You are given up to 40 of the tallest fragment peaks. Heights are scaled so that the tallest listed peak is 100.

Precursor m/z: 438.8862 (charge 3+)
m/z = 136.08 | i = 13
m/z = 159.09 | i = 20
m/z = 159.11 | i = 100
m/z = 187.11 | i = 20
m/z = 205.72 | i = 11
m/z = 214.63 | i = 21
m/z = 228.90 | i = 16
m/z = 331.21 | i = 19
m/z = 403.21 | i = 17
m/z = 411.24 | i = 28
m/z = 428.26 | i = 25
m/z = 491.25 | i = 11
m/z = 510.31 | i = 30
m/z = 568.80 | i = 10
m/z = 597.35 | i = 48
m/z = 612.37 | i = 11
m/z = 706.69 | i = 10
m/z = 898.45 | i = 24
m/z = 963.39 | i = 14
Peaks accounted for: 411.24 y3, 510.31 y4, 597.35 y5, 898.45 y7, 187.11 b2, 491.25 y8-H2O++, 159.11 a2, 159.09 immonium W
First choice: SVETDWSVHVR (prob. 99%)
PTMs: none | Elemental formula: C57H87N17O19 | Calculated mass: 1313.6364 Da | Bonds covered: 5 of 10 | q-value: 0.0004 | Measured neutral mass: 1313.637 Da | Stretches of unproven order: S1-V2, E3-T4, D5-W6, H9-R11

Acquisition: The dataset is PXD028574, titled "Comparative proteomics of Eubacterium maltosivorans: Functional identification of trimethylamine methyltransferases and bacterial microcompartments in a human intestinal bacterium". The sample analysed here came from Eubacterium maltosivorans. The sample: material: cells; medium: basal medium with 2.5 g/L peptone and 2.5 g/L yeast extract; treatment: betaine; dose: 20 mM; time: late exponential phase. For digestion, trypsin was used. Note that the data were acquired on Orbitrap Exploris 480 with HCD fragmentation.